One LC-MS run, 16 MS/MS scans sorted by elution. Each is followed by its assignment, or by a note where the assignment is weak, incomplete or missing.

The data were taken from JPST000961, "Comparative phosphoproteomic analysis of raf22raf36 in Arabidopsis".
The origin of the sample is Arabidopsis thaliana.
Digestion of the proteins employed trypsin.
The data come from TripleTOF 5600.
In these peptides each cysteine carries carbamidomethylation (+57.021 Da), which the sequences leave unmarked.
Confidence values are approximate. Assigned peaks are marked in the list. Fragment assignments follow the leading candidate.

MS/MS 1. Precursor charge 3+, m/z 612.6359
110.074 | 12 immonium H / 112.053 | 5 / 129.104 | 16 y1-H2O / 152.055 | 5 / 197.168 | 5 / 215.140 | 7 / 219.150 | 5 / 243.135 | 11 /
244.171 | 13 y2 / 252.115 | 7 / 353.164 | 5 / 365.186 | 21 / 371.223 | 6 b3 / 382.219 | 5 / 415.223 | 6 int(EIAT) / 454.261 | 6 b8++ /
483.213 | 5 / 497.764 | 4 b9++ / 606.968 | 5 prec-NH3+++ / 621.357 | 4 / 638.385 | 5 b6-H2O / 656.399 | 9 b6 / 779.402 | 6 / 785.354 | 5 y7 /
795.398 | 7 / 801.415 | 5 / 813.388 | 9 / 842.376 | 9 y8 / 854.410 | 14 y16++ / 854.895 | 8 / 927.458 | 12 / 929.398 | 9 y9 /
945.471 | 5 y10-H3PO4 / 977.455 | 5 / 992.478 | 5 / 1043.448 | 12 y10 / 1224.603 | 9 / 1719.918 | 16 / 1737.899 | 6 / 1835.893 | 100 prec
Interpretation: KLEIATHNSGSLSSS[Phospho]PK
Posterior probability: 50%
Other candidates: KLEIATHNSGSLS[Phospho]SSPK 15%; KLEIATHNSGSLSS[Phospho]SPK 15%; KLEIATHNSGS[Phospho]LSSSPK 10%
The peaks do not settle the modification site.

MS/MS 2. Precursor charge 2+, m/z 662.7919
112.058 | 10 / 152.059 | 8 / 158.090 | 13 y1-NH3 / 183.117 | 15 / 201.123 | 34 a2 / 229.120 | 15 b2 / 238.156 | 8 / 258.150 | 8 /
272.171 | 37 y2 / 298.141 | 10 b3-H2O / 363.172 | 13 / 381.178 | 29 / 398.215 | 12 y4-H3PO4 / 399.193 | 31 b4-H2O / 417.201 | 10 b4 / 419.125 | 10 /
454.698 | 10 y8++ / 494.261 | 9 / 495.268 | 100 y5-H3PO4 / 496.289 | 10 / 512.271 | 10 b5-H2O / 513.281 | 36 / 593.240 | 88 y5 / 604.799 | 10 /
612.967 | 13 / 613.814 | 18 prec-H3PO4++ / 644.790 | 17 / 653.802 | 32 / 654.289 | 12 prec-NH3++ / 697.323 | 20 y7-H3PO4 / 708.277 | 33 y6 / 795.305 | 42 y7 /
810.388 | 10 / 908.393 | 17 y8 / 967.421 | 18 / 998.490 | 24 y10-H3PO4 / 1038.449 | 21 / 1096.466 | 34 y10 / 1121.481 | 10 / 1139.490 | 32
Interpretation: EVSTLSDPGS[Phospho]PR
Posterior probability: 99%
Modified residues: phosphorylation on S10 | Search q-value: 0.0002

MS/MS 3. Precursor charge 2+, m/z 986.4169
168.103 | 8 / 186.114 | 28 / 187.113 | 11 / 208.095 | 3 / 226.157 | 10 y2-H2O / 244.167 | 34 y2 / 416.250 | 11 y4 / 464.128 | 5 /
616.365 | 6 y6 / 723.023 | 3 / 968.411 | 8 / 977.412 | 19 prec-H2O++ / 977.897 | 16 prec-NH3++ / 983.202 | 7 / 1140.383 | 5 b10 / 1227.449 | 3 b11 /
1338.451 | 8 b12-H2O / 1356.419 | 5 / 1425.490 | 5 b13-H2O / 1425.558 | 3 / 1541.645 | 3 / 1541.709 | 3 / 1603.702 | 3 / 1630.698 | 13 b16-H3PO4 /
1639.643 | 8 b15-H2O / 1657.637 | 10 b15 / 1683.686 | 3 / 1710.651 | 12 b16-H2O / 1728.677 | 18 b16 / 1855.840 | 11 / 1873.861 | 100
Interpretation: [Acetyl]-ASENNGS[Phospho]RSDSESITAPK
Posterior probability: 30%
Other candidates: [Acetyl]-ASENNGSRS[Phospho]DSESITAPK 30%; [Acetyl]-AS[Phospho]ENNGSRSDSESITAPK 20%; [Acetyl]-ASENNGSRSDS[Phospho]ESITAPK 10%
The peaks do not settle the modification site.

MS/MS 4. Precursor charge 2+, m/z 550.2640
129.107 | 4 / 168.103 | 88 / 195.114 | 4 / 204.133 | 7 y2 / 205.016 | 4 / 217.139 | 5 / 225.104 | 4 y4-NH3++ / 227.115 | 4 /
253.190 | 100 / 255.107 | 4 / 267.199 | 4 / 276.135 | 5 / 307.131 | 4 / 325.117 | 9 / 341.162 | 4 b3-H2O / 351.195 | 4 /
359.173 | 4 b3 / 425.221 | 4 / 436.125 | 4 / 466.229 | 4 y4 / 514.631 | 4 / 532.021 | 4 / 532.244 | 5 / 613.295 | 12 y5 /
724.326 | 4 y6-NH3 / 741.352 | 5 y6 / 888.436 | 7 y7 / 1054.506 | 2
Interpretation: NPFQFDFGK
Posterior probability: 99%
Modified residues: none | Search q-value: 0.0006

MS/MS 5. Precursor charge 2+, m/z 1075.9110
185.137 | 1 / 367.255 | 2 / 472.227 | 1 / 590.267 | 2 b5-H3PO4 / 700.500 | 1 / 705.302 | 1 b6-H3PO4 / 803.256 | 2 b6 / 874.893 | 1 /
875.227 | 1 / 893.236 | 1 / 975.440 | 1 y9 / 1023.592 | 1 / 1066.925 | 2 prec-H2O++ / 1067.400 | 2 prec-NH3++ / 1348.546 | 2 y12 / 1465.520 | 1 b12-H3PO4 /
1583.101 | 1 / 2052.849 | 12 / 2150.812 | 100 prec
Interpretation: SNRYS[Phospho]DEDEEEEEVAGGR
Posterior probability: 30%
Other candidates: S[Phospho]NRYSDEDEEEEEVAGGR 30%
The peaks do not settle the modification site.

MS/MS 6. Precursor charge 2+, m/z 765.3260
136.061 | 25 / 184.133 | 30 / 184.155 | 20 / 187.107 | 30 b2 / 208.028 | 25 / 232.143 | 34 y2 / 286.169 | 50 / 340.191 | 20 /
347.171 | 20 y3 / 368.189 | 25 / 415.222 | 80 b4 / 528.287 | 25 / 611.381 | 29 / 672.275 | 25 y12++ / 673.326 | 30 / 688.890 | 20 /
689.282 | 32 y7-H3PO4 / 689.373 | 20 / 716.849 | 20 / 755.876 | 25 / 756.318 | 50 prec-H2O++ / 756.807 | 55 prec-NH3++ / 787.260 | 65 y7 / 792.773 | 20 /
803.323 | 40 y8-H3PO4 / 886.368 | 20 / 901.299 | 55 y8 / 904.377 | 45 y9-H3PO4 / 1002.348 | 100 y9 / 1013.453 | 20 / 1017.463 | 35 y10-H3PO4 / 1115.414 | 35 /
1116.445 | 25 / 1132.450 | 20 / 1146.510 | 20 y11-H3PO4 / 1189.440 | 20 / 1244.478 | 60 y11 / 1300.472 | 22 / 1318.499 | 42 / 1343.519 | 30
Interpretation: SVVELTNGSS[Phospho]EDGR
Posterior probability: 65%
Other candidates: SVVELTNGS[Phospho]SEDGR 35%
The peaks do not settle the modification site.

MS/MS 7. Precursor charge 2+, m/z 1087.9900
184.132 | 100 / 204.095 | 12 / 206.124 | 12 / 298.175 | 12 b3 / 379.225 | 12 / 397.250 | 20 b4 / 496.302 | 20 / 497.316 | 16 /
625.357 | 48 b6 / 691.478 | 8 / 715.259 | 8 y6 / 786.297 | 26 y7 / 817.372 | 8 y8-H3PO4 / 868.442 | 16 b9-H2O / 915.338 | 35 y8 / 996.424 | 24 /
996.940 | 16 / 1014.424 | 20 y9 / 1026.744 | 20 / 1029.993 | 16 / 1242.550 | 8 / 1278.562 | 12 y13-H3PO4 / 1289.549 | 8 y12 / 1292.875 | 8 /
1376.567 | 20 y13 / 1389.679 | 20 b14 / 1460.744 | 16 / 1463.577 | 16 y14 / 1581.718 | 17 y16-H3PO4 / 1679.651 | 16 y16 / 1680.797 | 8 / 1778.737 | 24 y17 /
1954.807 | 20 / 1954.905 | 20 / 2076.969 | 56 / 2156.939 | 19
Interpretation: VPTVVESSSSSTVEASNS[Phospho]AEK
Posterior probability: 65%
Other candidates: VPTVVESSSSSTVEAS[Phospho]NSAEK 30%
The peaks do not settle the modification site.

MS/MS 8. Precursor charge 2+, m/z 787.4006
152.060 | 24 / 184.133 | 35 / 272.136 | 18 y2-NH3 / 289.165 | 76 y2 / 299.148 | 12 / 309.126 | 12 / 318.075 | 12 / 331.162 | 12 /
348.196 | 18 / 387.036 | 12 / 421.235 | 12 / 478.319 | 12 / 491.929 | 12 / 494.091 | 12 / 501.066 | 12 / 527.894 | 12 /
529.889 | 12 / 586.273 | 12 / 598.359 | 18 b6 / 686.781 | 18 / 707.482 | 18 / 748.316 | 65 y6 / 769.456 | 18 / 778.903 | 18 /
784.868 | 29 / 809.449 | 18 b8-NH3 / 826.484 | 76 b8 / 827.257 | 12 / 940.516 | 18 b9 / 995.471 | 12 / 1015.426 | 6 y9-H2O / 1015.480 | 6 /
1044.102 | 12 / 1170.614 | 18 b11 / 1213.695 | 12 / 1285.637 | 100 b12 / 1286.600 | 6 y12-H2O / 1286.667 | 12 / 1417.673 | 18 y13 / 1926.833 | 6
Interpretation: RLASIGLDNTEDNR
Posterior probability: 90%
Modified residues: none | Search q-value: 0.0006

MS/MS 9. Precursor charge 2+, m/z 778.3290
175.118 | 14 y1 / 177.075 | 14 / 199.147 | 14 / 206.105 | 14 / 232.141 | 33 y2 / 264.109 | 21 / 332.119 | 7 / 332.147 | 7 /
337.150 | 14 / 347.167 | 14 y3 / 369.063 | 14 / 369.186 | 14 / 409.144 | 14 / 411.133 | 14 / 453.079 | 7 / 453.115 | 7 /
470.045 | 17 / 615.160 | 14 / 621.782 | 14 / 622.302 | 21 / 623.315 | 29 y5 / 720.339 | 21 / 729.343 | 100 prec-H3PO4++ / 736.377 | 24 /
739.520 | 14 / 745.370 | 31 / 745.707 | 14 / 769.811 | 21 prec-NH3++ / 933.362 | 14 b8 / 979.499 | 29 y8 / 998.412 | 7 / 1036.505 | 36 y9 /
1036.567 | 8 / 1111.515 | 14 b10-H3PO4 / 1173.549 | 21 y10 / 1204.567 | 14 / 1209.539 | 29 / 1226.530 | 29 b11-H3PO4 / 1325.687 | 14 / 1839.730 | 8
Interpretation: S[Phospho]QSHGNELYLDGR
Posterior probability: 85%
Other candidates: SQS[Phospho]HGNELYLDGR 15%
The peaks do not settle the modification site.
Modified residues: phosphorylation on S1 | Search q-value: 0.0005

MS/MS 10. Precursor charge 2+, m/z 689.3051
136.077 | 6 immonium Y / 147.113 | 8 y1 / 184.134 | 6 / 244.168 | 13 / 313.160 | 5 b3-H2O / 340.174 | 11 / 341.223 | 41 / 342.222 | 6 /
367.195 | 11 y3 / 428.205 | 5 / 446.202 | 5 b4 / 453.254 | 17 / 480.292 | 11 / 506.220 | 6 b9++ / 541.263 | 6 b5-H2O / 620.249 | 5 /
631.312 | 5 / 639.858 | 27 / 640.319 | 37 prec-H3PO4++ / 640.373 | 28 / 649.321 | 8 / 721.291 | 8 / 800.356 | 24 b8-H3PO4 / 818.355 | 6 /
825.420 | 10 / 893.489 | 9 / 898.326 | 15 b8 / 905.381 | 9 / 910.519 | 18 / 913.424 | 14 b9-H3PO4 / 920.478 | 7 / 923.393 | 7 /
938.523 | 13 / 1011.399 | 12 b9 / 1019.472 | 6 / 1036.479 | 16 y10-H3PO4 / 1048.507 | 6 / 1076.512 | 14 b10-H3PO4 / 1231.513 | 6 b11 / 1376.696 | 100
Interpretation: SRSDLGS[Phospho]DLYGK
Posterior probability: 40%
Other candidates: SRS[Phospho]DLGSDLYGK 35%; S[Phospho]RSDLGSDLYGK 20%
The peaks do not settle the modification site.

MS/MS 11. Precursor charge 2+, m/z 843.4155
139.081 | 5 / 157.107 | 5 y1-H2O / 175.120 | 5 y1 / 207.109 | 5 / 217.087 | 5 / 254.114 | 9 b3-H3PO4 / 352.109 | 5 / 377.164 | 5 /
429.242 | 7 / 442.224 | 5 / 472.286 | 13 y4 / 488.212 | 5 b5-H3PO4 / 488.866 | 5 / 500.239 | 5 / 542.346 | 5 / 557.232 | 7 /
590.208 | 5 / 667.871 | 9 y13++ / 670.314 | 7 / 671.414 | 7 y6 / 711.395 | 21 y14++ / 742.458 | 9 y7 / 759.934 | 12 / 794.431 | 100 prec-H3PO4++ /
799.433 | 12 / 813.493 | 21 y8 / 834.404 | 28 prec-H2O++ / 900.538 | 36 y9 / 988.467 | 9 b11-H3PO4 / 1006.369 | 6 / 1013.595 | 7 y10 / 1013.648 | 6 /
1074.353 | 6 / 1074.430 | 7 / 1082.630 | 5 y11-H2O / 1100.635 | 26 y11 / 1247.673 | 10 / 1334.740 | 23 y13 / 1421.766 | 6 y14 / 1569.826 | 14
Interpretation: S[Phospho]PSSFSISAAAKPTVR
Posterior probability: 99%
Modified residues: phosphorylation on S1 | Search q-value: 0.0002

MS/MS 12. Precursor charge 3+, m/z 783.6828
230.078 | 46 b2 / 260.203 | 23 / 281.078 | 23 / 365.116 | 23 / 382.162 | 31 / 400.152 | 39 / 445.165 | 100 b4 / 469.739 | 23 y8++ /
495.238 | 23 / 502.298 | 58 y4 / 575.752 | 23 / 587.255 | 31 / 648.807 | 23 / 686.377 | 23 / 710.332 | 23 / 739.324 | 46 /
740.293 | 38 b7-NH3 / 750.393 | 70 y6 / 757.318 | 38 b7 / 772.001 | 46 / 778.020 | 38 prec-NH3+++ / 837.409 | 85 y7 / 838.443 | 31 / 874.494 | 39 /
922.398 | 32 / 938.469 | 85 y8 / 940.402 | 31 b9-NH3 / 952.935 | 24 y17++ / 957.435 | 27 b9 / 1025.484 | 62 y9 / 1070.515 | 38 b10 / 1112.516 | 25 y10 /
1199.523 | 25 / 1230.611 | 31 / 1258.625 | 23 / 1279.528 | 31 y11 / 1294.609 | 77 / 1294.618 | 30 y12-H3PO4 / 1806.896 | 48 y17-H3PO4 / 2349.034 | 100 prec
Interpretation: DNNTPSQSIIS[Phospho]SSTSTM[Oxidation]QNLK
Posterior probability: 70%
Other candidates: DNNTPSQSIISS[Phospho]STSTM[Oxidation]QNLK 30%
The peaks do not settle the modification site.

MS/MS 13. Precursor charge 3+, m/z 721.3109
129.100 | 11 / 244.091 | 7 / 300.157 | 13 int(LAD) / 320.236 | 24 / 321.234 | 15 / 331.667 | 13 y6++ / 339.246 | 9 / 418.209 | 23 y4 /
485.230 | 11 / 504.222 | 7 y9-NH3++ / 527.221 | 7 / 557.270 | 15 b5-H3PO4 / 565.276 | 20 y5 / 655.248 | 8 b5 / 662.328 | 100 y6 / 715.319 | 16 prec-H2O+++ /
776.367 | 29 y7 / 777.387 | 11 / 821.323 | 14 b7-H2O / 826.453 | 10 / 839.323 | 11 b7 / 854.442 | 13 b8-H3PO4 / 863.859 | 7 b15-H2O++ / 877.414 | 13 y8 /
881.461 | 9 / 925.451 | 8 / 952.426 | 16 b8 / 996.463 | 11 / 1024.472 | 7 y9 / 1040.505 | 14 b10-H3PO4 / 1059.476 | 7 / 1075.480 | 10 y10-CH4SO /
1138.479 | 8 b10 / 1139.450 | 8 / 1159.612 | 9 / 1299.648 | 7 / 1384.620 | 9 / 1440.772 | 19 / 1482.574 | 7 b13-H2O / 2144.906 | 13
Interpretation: RTTS[Phospho]EPSLADM[Oxidation]TNPFGGER
Posterior probability: 45%
Other candidates: RTT[Phospho]SEPSLADM[Oxidation]TNPFGGER 30%; RT[Phospho]TSEPSLADM[Oxidation]TNPFGGER 25%
The peaks do not settle the modification site.

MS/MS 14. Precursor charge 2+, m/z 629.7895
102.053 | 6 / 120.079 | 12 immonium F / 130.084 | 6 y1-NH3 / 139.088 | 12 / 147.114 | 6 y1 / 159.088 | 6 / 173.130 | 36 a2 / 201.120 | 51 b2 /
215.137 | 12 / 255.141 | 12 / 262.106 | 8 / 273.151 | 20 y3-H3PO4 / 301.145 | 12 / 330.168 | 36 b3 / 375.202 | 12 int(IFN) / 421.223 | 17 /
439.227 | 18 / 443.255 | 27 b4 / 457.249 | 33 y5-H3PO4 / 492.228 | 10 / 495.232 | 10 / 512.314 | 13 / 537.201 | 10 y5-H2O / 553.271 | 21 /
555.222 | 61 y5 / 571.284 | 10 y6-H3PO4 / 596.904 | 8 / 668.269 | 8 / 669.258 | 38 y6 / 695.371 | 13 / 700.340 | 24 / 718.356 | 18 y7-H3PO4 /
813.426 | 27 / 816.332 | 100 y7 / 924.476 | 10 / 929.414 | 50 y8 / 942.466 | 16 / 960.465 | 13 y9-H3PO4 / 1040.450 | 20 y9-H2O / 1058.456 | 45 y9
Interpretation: SLEIFNPSS[Phospho]GK
Posterior probability: 85%
Other candidates: SLEIFNPS[Phospho]SGK 15%
The peaks do not settle the modification site.
Modified residues: phosphorylation on S9

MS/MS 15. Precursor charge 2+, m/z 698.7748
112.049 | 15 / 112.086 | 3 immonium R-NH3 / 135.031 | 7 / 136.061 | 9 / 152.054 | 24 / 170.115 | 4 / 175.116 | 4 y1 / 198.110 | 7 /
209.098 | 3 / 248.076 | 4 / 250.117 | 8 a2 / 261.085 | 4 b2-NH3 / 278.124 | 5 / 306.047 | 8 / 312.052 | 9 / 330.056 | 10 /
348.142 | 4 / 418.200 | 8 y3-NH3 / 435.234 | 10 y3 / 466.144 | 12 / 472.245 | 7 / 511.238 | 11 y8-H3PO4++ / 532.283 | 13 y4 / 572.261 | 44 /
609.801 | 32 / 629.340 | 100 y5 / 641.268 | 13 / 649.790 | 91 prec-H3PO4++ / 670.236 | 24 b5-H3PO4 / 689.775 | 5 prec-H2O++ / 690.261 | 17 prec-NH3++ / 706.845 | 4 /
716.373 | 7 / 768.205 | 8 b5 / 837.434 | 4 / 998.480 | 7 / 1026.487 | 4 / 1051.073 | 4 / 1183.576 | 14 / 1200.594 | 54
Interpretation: NYS[Phospho]RS[Phospho]PPPYR
Posterior probability: 90%
Modified residues: phosphorylation on S3 and phosphorylation on S5

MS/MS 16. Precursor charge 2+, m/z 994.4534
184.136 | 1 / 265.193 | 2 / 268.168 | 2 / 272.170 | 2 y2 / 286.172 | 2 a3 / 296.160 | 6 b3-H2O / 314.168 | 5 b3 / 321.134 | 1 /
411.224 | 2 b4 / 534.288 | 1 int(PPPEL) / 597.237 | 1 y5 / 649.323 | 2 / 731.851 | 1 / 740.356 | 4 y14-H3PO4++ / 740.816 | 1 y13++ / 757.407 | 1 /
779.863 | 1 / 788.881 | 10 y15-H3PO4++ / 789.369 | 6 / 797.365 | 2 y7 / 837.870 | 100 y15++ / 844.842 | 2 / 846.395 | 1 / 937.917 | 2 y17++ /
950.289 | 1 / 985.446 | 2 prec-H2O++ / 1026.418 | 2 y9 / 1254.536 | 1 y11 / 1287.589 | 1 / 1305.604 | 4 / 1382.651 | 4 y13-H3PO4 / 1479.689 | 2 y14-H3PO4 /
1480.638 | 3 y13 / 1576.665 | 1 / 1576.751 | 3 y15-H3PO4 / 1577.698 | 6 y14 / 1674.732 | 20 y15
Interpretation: [Acetyl]-ASIPPPELDNDSLASS[Phospho]PR
Posterior probability: 85%
Other candidates: [Acetyl]-ASIPPPELDNDSLAS[Phospho]SPR 15%
The peaks do not settle the modification site.
Modified residues: acetylation on the N-terminus and phosphorylation on S16